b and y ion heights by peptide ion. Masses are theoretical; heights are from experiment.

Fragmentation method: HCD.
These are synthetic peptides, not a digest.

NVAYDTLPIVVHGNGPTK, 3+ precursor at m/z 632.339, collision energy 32
147.113 (rel. int. 2) = y1,
214.119 (rel. int. 55) = b2,
285.156 (rel. int. 25) = b3,
345.213 (rel. int. 2) = y3,
355.683 (rel. int. 3) = y7^2+,
402.235 (rel. int. 3) = y4,
405.217 (rel. int. 2) = y8^2+,
448.219 (rel. int. 2) = b4,
454.751 (rel. int. 5) = y9^2+,
511.293 (rel. int. 1) = y10^2+,
516.278 (rel. int. 4) = y5,
559.819 (rel. int. 64) = y11^2+,
573.299 (rel. int. 18) = y6,
616.362 (rel. int. 10) = y12^2+,
666.885 (rel. int. 5) = y13^2+,
710.358 (rel. int. 25) = y7,
724.399 (rel. int. 8) = y14^2+,
805.930 (rel. int. 7) = y15^2+,
809.426 (rel. int. 19) = y8,
841.449 (rel. int. 8) = y16^2+,
908.495 (rel. int. 15) = y9,
1021.579 (rel. int. 7) = y10,
1118.632 (rel. int. 100) = y11,
1231.716 (rel. int. 4) = y12,
1332.763 (rel. int. 2) = y13,
1447.790 (rel. int. 2) = y14

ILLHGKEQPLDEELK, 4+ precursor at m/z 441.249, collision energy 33
147.113 (rel. int. 63) = y1,
227.175 (rel. int. 37) = b2,
239.163 (rel. int. 3) = b4^2+,
260.197 (rel. int. 68) = y2,
317.158 (rel. int. 2) = y5^2+,
339.534 (rel. int. 7) = b9^3+,
373.700 (rel. int. 6) = y6^2+,
389.239 (rel. int. 15) = y3,
422.227 (rel. int. 17) = y7^2+,
460.272 (rel. int. 8) = b8^2+,
474.912 (rel. int. 29) = y12^3+,
477.318 (rel. int. 3) = b4,
508.798 (rel. int. 11) = b9^2+,
512.607 (rel. int. 6) = y13^3+,
518.282 (rel. int. 29) = y4,
534.340 (rel. int. 2) = b5,
539.294 (rel. int. 2) = b14^3+,
550.302 (rel. int. 7) = y14^3+,
614.825 (rel. int. 1) = y10^2+,
622.854 (rel. int. 3) = b11^2+,
633.309 (rel. int. 100) = y5,
643.335 (rel. int. 10) = y11^2+,
711.865 (rel. int. 19) = y12^2+,
746.393 (rel. int. 16) = y6,
768.407 (rel. int. 6) = y13^2+,
791.477 (rel. int. 1) = b7,
843.446 (rel. int. 23) = y7,
919.536 (rel. int. 4) = b8,
971.504 (rel. int. 1) = y8,
1100.547 (rel. int. 2) = y9,
1285.663 (rel. int. 1) = y11

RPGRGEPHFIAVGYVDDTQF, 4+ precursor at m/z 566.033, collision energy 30
166.086 (rel. int. 48) = y1,
294.145 (rel. int. 9) = y2,
296.491 (rel. int. 3) = b8^3+,
327.178 (rel. int. 5) = b6^2+,
345.514 (rel. int. 15) = b9^3+,
383.209 (rel. int. 16) = b10^3+,
406.888 (rel. int. 32) = b11^3+,
439.911 (rel. int. 7) = b12^3+,
444.233 (rel. int. 25) = b8^2+,
458.918 (rel. int. 41) = b13^3+,
513.272 (rel. int. 11) = b14^3+,
517.768 (rel. int. 26) = b9^2+,
546.295 (rel. int. 2) = b15^3+,
574.310 (rel. int. 18) = b10^2+,
584.637 (rel. int. 12) = b16^3+,
609.828 (rel. int. 40) = b11^2+,
622.980 (rel. int. 10) = b17^3+,
650.983 (rel. int. 3) = y17^3+,
653.348 (rel. int. 2) = b6,
656.662 (rel. int. 6) = b18^3+,
659.362 (rel. int. 28) = b12^2+,
687.873 (rel. int. 100) = b13^2+,
769.405 (rel. int. 81) = b14^2+,
818.939 (rel. int. 15) = b15^2+,
876.452 (rel. int. 10) = b16^2+,
933.966 (rel. int. 12) = b17^2+,
975.971 (rel. int. 4) = y17^2+,
984.490 (rel. int. 2) = b18^2+

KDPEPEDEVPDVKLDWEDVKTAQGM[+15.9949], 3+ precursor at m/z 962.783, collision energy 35
166.053 (rel. int. 56) = y1,
223.075 (rel. int. 64) = y2,
244.129 (rel. int. 83) = b2,
341.182 (rel. int. 14) = b3,
351.133 (rel. int. 28) = y3,
422.170 (rel. int. 17) = y4,
470.225 (rel. int. 100) = b4,
470.698 (rel. int. 6) = b8^2+,
520.233 (rel. int. 3) = b9^2+,
523.218 (rel. int. 22) = y5,
651.313 (rel. int. 42) = y6,
696.320 (rel. int. 8) = b6,
750.381 (rel. int. 33) = y7,
768.872 (rel. int. 11) = y13^2+,
811.347 (rel. int. 19) = b7,
818.406 (rel. int. 14) = y14^2+,
853.910 (rel. int. 8) = b15^2+,
865.408 (rel. int. 22) = y8,
924.446 (rel. int. 19) = y16^2+,
940.389 (rel. int. 28) = b8,
973.980 (rel. int. 3) = y17^2+,
994.451 (rel. int. 17) = y9,
1011.471 (rel. int. 11) = b17^2+,
1039.458 (rel. int. 53) = b9,
1068.984 (rel. int. 6) = b18^2+,
1180.530 (rel. int. 19) = y10,
1182.566 (rel. int. 3) = b20^2+,
1209.062 (rel. int. 6) = y21^2+,
1251.538 (rel. int. 19) = b11,
1295.557 (rel. int. 11) = y11,
1350.606 (rel. int. 8) = b12,
1408.641 (rel. int. 6) = y12

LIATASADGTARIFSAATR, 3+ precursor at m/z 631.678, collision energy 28
175.119 (rel. int. 1) = y1,
227.175 (rel. int. 16) = b2,
298.213 (rel. int. 4) = b3,
470.297 (rel. int. 2) = b5,
575.820 (rel. int. 12) = y11^2+,
633.333 (rel. int. 4) = y12^2+,
668.852 (rel. int. 6) = y13^2+,
712.368 (rel. int. 21) = y14^2+,
747.887 (rel. int. 18) = y15^2+,
798.410 (rel. int. 27) = y16^2+,
833.929 (rel. int. 100) = y17^2+,
890.471 (rel. int. 4) = y18^2+

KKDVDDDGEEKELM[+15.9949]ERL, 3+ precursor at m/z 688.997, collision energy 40
129.102 (rel. int. 100) = b2^2+,
132.102 (rel. int. 2) = y1,
257.197 (rel. int. 8) = b2,
288.203 (rel. int. 11) = y2,
372.224 (rel. int. 4) = b3,
417.246 (rel. int. 9) = y3,
467.755 (rel. int. 3) = y7^2+,
471.293 (rel. int. 3) = b4,
532.276 (rel. int. 1) = y8^2+,
564.281 (rel. int. 10) = y4,
586.320 (rel. int. 3) = b5,
625.308 (rel. int. 4) = y10^2+,
677.365 (rel. int. 11) = y5,
682.822 (rel. int. 2) = y11^2+,
694.812 (rel. int. 2) = b12^2+,
701.346 (rel. int. 3) = b6,
740.335 (rel. int. 1) = y12^2+,
797.849 (rel. int. 2) = y13^2+,
806.408 (rel. int. 14) = y6,
816.373 (rel. int. 4) = b7,
847.383 (rel. int. 1) = y14^2+,
873.395 (rel. int. 5) = b8,
904.896 (rel. int. 2) = y15^2+,
934.503 (rel. int. 5) = y7,
1002.437 (rel. int. 4) = b9,
1063.545 (rel. int. 3) = y8,
1131.480 (rel. int. 3) = b10,
1249.609 (rel. int. 1) = y10